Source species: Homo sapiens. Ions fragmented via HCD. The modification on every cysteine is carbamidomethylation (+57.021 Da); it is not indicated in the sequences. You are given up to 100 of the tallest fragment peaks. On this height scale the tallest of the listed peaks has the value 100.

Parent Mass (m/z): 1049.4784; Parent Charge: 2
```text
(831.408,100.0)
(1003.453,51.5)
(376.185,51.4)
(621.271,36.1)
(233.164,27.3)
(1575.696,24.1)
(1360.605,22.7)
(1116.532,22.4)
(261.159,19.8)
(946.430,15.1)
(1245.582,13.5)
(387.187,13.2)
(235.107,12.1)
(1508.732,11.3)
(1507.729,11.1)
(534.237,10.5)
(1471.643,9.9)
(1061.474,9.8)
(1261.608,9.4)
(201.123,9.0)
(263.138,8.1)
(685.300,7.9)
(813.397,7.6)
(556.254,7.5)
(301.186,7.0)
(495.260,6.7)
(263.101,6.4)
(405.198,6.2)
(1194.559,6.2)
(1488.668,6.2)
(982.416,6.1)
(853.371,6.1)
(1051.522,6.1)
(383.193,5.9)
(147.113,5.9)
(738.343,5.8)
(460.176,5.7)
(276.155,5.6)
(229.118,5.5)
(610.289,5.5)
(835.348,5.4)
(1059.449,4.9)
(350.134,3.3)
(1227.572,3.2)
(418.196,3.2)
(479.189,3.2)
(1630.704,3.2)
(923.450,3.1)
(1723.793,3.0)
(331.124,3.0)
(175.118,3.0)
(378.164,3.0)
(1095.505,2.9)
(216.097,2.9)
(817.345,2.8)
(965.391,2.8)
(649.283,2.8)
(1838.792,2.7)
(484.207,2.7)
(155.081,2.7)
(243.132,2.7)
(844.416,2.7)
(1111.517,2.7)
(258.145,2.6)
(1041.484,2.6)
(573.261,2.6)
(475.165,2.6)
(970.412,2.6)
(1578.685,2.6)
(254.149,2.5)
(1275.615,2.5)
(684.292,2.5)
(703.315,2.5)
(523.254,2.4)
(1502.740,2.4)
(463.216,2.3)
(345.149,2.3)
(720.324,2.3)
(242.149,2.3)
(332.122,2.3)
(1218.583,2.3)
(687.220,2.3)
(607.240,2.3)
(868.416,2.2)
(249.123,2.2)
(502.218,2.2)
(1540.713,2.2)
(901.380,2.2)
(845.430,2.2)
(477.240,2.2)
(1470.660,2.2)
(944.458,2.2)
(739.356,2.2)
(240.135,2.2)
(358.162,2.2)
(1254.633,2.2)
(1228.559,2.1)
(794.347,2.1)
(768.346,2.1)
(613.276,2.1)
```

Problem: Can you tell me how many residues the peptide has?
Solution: A total of 18 residues.

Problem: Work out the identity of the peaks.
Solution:
- y1, 147.113
- int. LS, 201.123
- int. SQ, 216.097
- int. LD, 229.118
- a2, 233.164
- int. FS, 235.107
- int. EL, 243.132
- y2-H2O, 258.145
- b2, 261.159
- int. DF, 263.101
- y2, 276.155
- int. SQD, 331.124
- int. DFS-H2O, 332.122
- int. DFS, 350.134
- int. DEL, 358.162
- b3, 376.185
- int. LGDP, 383.193
- y3-H2O, 387.187
- y3, 405.198
- int. LDFS, 463.216
- int. SEEE, 475.165
- a4, 495.260
- b4, 523.254
- y4, 534.237
- b5, 610.289
- y5, 621.271
- int. PLSEEE, 685.300
- b6, 738.343
- y7-H2O, 813.397
- y7, 831.408
- b7, 853.371
- y8, 946.430
- b8-NH3, 965.391
- b8, 982.416
- y9, 1003.453
- b9, 1095.505
- y10, 1116.532
- y11-H2O, 1227.572
- y11-NH3, 1228.559
- y11, 1245.582
- y12, 1360.605
- y13-H2O, 1470.660
- y13-NH3, 1471.643
- y13, 1488.668
- y14, 1575.696

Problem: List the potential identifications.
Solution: {"FLDFSQDELGDPLSEEEK": 0.99}

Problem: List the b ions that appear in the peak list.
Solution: b2, b3, b4, b5, b6, b7, b8 and b9.

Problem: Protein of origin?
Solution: Protein HIRA (HIRA, P54198), residues 354 to 371.

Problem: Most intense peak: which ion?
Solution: For m/z 831.408, the assignment is y7: the last 7 residues (PLSEEEK), charge 1+.